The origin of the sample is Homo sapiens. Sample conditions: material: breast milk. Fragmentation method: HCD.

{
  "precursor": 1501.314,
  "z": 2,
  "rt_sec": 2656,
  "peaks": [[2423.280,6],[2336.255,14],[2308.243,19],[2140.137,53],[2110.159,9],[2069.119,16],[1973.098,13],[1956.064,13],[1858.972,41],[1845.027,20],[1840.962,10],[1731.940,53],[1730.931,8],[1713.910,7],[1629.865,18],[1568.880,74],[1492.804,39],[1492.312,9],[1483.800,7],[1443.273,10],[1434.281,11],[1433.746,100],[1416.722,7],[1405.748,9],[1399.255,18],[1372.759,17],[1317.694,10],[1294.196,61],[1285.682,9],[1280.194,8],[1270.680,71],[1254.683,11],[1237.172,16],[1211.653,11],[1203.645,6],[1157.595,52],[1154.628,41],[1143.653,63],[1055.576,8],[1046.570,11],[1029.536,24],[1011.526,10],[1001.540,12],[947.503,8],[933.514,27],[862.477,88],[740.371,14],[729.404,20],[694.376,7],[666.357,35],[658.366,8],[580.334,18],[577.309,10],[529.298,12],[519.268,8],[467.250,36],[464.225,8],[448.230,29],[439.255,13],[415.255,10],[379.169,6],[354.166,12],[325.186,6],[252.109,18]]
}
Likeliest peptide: [Gln->pyro-Glu]-QELLLNPTHQIYPVTQPLAPVHNPISV [secure]
Modifications: cyclisation to pyroglutamate on the N-terminus; Elemental formula: C139H217N35O39; Theoretical neutral mass: 3000.6073 Da; Share of listed intensity explained: 92%; Protein's organism: Homo sapiens; Precursor neutral mass: 3000.613 Da
Fragment matches:
252.109	int(HN)
325.186	int(LNP)
354.166	b3
415.255	y4
439.255	a4
448.230	int(PVHN)
464.225	int(PTHQ)
467.250	b4
529.298	y5
577.309	int(PTHQI)
580.334	b5
658.366	int(PVHNPI)
666.357	y6
694.376	b6
740.371	int(PTHQIY)
862.477	y8
933.514	y9
1001.540	a9
1011.526	b9-H2O
1029.536	b9
1046.570	y19-H2O^2+
1055.576	y19^2+
1143.653	y11
1154.628	y21^2+
1157.595	b10
1211.653	y22^2+
1237.172	b22^2+
1254.683	y12-NH3
1270.680	b11
1285.682	b23-NH3^2+
1294.196	b23^2+
1372.759	y13
1399.255	b25^2+
1405.748	a12
1416.722	b12-NH3
1433.746	b12
1492.312	p-H2O^2+
1492.804	p-NH3^2+
1568.880	y15
1629.865	b14
1731.940	y16
1840.962	b16-H2O
1845.027	y17
1858.972	b16
1956.064	y18-NH3
1973.098	y18
2069.119	b18
2110.159	y19
2140.137	b19
2308.243	y21
2336.255	b21